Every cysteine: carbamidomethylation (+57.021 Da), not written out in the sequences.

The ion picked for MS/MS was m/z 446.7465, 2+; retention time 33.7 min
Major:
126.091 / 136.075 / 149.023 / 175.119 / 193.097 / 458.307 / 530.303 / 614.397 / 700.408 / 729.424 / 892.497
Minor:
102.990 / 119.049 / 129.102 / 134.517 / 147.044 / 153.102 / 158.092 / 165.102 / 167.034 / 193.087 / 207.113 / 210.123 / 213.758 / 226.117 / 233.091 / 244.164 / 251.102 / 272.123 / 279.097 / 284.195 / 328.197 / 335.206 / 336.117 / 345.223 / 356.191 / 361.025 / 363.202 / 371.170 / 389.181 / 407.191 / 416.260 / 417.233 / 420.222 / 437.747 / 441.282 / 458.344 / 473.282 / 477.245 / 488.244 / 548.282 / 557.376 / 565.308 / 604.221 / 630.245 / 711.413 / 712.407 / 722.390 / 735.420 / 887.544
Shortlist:
1. YDGVIK[Acetyl]R, probability 99%
Calculated monoisotopic mass: 891.4814 Da
Precursor mass error: -3.3 ppm
Bonds covered: 6 of 6
Protein match: Lipoamide acyltransferase component of branched-chain alpha-keto acid dehydrogenase complex, mitochondrial (Dbt, P53395)
Taxon: Mus musculus
Peak assignments:
* 175.119 = y1
* 345.223 = y2
* 458.307 = y3
* 557.376 = y4
* 614.397 = y5
* 729.424 = y6
* 279.097 = b2
* 336.117 = b3
* 158.092 = y1-17
* 328.197 = y2-17
* 441.282 = y3-17
* 711.413 = y6-18
* 251.102 = a2
* 272.123 = internal DGV
* 284.195 = internal IK[Acetyl]
* 126.091 = imm(K(ac)-17)
* 136.075 = imm(Y)

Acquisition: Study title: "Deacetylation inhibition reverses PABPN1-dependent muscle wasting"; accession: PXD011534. Sample organism: Mus musculus. The sample: genotype: PABPN1 knockdown (shRNA); extract: acetyl-lysine peptide enrichment. Digestion of the proteins employed trypsin. Measurements were performed with Q Exactive as the instrument.